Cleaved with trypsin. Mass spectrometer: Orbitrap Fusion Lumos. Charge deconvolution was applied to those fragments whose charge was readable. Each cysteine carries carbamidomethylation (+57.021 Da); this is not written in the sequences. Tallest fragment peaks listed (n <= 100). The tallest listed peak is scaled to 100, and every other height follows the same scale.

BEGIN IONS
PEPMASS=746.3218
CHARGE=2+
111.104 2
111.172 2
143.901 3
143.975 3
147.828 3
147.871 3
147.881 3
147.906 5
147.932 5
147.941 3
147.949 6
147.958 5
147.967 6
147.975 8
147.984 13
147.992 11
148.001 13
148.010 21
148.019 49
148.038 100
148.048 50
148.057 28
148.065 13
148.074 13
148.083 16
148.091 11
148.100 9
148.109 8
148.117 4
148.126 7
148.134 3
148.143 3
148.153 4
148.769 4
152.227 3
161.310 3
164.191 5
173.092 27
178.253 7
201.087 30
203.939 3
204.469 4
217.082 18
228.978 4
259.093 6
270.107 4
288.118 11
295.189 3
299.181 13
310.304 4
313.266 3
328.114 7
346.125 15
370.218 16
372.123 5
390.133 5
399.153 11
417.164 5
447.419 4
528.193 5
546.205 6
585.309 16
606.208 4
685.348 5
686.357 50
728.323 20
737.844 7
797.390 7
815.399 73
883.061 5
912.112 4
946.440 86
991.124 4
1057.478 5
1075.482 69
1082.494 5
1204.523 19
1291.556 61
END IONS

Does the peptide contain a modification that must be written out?
Yes. Modification(s): a heavy SILAC label on K14.

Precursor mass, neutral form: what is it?
1490.629 Da, which is the difference m/z − 1.00728 multiplied by 2.

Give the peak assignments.
- 299.181: y3
- 370.218: y4
- 585.309: y6
- 686.357: y7
- 815.399: y8
- 946.440: y9
- 1075.482: y10
- 1204.523: y11
- 1291.556: y12
- 201.087: b2
- 288.118: b3
- 417.164: b4
- 546.205: b5
- 797.390: y8-H2O
- 1057.478: y10-H2O
- 270.107: b3-H2O
- 399.153: b4-H2O
- 528.193: b5-H2O
- 173.092: a2
- 217.082: internal ES
- 259.093: internal EE
- 328.114: internal ESE-H2O
- 346.125: internal ESE
- 372.123: internal EEM-H2O
- 390.133: internal EEM

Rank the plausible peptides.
{"AESEEMETSQAGSK[Label:13C(6)15N(2)]": 0.99}

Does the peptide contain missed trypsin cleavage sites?
None present.

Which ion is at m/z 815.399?
The peak at m/z 815.399 belongs to y8, i.e. the last 8 residues (ETSQAGSK), charge 1+.

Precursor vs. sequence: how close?
theoretical_mz=746.3216; error=+0.3 ppm.